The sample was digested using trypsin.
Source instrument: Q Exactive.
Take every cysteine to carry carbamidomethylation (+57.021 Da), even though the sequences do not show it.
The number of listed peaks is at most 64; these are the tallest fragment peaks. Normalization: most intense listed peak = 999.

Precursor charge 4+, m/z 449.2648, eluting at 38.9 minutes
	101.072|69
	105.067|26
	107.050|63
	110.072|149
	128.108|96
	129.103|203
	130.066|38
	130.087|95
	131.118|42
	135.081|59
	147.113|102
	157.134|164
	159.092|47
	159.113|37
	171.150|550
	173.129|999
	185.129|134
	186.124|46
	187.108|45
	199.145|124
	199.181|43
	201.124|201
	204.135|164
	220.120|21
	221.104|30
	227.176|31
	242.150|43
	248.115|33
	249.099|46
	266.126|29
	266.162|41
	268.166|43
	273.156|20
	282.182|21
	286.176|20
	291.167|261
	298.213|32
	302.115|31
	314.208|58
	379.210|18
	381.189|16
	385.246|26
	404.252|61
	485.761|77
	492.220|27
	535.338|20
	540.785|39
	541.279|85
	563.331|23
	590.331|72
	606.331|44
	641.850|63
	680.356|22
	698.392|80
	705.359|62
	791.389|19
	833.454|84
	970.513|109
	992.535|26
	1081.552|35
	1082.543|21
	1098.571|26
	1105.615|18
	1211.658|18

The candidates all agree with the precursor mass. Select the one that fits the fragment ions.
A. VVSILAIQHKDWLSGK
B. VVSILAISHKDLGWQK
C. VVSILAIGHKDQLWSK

It is A, VVSILAIQHKDWLSGK. Matches (b and y ions) = 16 for A, 8 for B and 8 for C.

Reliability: confident, 99%
Assignments: y1 at 147.113, y2 at 204.135, y3 at 291.167, y4 at 404.252, y5 at 590.331, y6 at 705.359, y7 at 833.454, y8 at 970.513, y8++ at 485.761, y9 at 1098.571, y10 at 1211.658, y10++ at 606.331, y11++ at 641.850, y12++ at 698.392, b2 at 199.145, b3 at 286.176, y1-H2O at 129.103, y1-NH3 at 130.087, y2-H2O at 186.124, y2-NH3 at 187.108, y3-H2O at 273.156, y9-NH3 at 1081.552, y9-H2O++ at 540.785, y9-NH3++ at 541.279, b3-H2O at 268.166, a2 at 171.150, LA-CO internal at 157.134, SI-CO internal at 173.129, LA internal at 185.129, IL-CO internal at 199.181, SI internal at 201.124, IL internal at 227.176, IQ internal at 242.150, QH internal at 266.126, HK internal at 266.162, ILA internal at 298.213, DW internal at 302.115, SIL internal at 314.208, IQH internal at 379.210, HKD internal at 381.189, SILA internal at 385.246, immonium Q at 101.072, immonium H at 110.072, immonium W at 159.092